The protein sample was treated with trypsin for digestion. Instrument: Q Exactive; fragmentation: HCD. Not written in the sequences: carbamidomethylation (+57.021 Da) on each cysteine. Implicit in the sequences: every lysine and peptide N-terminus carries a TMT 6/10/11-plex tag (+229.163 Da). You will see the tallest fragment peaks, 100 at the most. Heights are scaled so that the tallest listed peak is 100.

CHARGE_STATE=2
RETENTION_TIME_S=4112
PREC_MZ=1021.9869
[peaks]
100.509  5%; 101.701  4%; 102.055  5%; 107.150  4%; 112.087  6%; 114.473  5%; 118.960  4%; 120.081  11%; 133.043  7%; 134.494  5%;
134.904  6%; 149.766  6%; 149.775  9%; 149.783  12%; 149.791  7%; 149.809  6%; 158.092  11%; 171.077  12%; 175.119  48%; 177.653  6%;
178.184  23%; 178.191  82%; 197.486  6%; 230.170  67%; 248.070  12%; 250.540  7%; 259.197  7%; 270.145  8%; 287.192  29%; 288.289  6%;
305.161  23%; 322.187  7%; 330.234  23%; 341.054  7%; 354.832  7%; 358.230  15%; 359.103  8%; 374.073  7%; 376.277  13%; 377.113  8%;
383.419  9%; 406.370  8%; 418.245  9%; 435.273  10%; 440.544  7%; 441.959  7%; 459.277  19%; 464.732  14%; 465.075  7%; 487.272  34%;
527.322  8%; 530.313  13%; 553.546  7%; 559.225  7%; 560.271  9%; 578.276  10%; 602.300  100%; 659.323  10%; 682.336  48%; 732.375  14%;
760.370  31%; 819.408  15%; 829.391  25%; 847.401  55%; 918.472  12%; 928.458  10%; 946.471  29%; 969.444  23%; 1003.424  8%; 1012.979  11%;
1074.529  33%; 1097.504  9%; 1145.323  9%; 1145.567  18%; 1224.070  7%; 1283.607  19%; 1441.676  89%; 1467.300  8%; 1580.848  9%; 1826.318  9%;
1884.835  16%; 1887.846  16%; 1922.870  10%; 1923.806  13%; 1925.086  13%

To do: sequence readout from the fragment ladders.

The precursor ion (m/z 1021.9869, charge 2+) has a neutral mass of 2041.959 Da.

y-ion ladder, read starting at the C-terminus, from H2O plus a proton (19.018):
y1 175.119: +156.101 = R
y2 322.187: +147.068 = F
y3 435.273: +113.086 = L/I
y5 682.336: +247.063 = a gap that fits C(+57.02) + S (order open)
y(n) 969.444: +287.108 = a gap that fits T + W (order open)
y(n) 1097.504: +128.060 = Q
y(n) 1283.607: +186.103 = a gap that fits S + V (order open)
y(n) 1441.676: +158.069 = a gap that fits A + S, or G + T (order open)
End of the y ladder to MH+: 601.29 = an unread stretch

Reading the b ions from the N-terminus, with a proton (1.007) as the start:
b1 287.192: +286.185 = G with the terminal +229.16
b2 358.230: +71.038 = A
b3 487.272: +129.042 = E
b4 602.300: +115.028 = D
b5 659.323: +57.023 = G
b6 760.370: +101.047 = T
b7 847.401: +87.031 = S
b8 946.471: +99.070 = V
b9 1074.529: +128.058 = Q
b10 1145.567: +71.038 = A

Across the two ladders, b 1145.567 to the complement of y 682.336: 216.07 = a gap that fits D + T, or E + S (order open)

What the steps support is GAEDGTSVQA{216.07}{247.063}LFR; they leave the rest open. I and L are not distinguished.

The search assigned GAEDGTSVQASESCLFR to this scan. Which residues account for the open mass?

SE accounts for the 216.07 gap (calc. 216.075).
SC[Carbamidomethyl] accounts for the 247.063 gap (calc. 247.063).
Calculated mass 2041.958 Da; observed 2041.959 Da.

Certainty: 99%
Fragment matches: b4 = 602.300; y13 = 1441.676; tag ion = 230.170; b7 = 847.401; y5 = 682.336; y1 = 175.119; b3 = 487.272; b9 = 1074.529; b6 = 760.370; b1 = 287.192; b8 = 946.471; b7-18 = 829.391; y8 = 969.444; a2 = 330.234; y2-17 = 305.161; a3 = 459.277; y11 = 1283.607; b10 = 1145.567; a7 = 819.408; b2 = 358.230; a6 = 732.375; internal-SC = 248.070; a8 = 918.472; parent-18^2+ = 1012.979; y1-17 = 158.092; F immonium = 120.081; y3 = 435.273; b8-18 = 928.458; b5 = 659.323; y4-17 = 578.276; y9 = 1097.504; y3-17 = 418.245; internal-ESC-18 = 359.103; internal-ESC = 377.113; y2 = 322.187; a1 = 259.197; C(cam) immonium = 133.043; R-17 immonium = 112.087; E immonium = 102.055